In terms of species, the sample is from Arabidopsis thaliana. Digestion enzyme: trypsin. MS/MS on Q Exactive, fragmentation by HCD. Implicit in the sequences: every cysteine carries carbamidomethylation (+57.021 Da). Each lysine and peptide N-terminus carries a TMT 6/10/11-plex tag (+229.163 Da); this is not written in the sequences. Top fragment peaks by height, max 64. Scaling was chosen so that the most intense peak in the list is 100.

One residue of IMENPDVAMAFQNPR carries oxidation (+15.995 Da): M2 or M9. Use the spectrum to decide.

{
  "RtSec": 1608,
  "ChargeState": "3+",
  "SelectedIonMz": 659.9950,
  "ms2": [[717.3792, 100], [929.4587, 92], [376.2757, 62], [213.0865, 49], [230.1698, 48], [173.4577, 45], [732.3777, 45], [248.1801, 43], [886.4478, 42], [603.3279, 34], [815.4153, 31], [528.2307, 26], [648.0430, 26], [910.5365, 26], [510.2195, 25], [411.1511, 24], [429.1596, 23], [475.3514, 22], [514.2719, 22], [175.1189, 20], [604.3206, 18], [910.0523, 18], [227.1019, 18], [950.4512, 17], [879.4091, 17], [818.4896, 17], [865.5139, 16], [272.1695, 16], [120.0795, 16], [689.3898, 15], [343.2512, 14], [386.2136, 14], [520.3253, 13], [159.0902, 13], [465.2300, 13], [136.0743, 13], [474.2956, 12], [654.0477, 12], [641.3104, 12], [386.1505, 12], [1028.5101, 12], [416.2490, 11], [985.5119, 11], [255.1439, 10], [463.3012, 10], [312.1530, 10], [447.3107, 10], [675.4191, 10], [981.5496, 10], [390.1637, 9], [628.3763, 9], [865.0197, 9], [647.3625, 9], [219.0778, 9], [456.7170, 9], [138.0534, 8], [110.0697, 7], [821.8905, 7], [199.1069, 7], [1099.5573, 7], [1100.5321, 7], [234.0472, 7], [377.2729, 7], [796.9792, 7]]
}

Judged by b3 at 603.3279, b4 at 717.3792 and b6 at 929.4587, the fit is to M9 and not to M2. The location is M9: IMENPDVAM[Oxidation]AFQNPR.

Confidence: 99%
Marked peaks: 717.3792 -> b4, 929.4587 -> b6, 230.1698 -> cleaved tag, 732.3777 -> y6, 886.4478 -> y8-CH4SO, 603.3279 -> b3, 815.4153 -> y7-CH4SO, 514.2719 -> y4, 175.1189 -> y1, 950.4512 -> y8, 879.4091 -> y7, 272.1695 -> y2, 120.0795 -> imm F, 343.2512 -> b1, 386.2136 -> y3, 474.2956 -> b2, 1028.5101 -> b7, 985.5119 -> y9-CH4SO, 255.1439 -> y2-NH3, 312.1530 -> int PDV, 1099.5573 -> b8